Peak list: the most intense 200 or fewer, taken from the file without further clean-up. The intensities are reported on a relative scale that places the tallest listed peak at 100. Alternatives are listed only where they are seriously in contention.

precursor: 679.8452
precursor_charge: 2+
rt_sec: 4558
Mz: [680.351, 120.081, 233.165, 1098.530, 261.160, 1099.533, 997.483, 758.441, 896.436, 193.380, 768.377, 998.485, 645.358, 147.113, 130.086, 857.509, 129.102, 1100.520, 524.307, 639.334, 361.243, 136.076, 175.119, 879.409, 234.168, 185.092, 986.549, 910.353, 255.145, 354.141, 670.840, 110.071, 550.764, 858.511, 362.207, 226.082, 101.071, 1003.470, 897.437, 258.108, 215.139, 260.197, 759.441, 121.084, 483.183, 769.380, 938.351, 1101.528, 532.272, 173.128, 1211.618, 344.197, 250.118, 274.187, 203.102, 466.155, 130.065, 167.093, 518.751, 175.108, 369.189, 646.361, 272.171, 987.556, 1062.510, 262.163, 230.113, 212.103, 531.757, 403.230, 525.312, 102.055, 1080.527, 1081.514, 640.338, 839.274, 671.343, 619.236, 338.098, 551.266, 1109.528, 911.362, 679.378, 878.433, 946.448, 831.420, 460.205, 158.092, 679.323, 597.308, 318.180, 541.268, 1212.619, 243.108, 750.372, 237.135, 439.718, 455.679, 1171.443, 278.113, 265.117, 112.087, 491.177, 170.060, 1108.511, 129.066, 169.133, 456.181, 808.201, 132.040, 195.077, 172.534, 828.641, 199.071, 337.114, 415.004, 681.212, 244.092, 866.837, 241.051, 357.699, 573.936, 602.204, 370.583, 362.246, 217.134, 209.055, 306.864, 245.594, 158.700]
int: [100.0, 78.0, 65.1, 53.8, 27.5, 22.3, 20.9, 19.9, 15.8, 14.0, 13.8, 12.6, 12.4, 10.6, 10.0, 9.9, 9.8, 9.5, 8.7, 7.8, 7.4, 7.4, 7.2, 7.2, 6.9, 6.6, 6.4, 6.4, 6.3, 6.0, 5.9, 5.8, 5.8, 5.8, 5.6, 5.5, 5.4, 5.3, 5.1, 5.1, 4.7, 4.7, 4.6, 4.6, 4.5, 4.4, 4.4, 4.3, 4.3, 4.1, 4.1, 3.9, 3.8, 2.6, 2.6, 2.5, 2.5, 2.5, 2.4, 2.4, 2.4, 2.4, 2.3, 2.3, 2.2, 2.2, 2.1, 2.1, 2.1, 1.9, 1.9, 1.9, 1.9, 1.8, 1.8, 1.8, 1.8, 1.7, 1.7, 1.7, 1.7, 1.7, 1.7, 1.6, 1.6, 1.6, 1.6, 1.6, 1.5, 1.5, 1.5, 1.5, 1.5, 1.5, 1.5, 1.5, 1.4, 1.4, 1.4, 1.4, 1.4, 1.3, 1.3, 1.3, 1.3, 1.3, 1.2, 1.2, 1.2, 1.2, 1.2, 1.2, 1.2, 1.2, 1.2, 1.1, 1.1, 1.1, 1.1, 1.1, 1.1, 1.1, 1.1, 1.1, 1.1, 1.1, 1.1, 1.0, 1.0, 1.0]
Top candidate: FLTTQEDYTLK, firm
Modifications: none
Molecular formula: C62H95N13O21
Monoisotopic mass: 1357.6765 Da
Precursor error: -0.5 ppm
Matched intensity: 58%
Backbone bonds with an ion: 10 of 10
Precursor neutral mass: 1357.676 Da
Matched peaks: 101.071 -> imm. Q; 102.055 -> imm. E; 120.081 -> imm. F; 121.084 -> imm. F 13C; 129.102 -> y1-H2O; 130.086 -> y1-NH3; 136.076 -> imm. Y; 147.113 -> y1; 175.108 -> int. TT-CO; 185.092 -> int. TT-H2O; 203.102 -> int. TT; 212.103 -> int. TQ-H2O; 215.139 -> int. LT; 230.113 -> int. TQ; 233.165 -> a2; 234.168 -> a2 13C; 258.108 -> int. QE; 260.197 -> y2; 261.160 -> b2; 262.163 -> b2 13C; 265.117 -> int. YT; 344.197 -> b3-H2O; 361.243 -> y3; 362.207 -> b3; 362.246 -> y3 13C; 439.718 -> y7-H2O++; 460.205 -> int. TTQE; 524.307 -> y4; 525.312 -> y4 13C; 597.308 -> y10-H2O++; 639.334 -> y5; 640.338 -> y5 13C; 670.840 -> prec-H2O++; 671.343 -> prec-H2O++ 13C; 750.372 -> y6-H2O; 768.377 -> y6; 769.380 -> y6 13C; 878.433 -> y7-H2O; 879.409 -> y7-NH3; 896.436 -> y7; 897.437 -> y7 13C; 997.483 -> y8; 998.485 -> y8 13C; 1080.527 -> y9-H2O; 1081.514 -> y9-NH3; 1098.530 -> y9; 1099.533 -> y9 13C; 1211.618 -> y10; 1212.619 -> y10 13C

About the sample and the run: Biological source: Homo sapiens. Sample conditions: extract: depleted plasma, basic reversed-phase peptide fraction; fraction: 1. MS2 fragmentation method: HCD.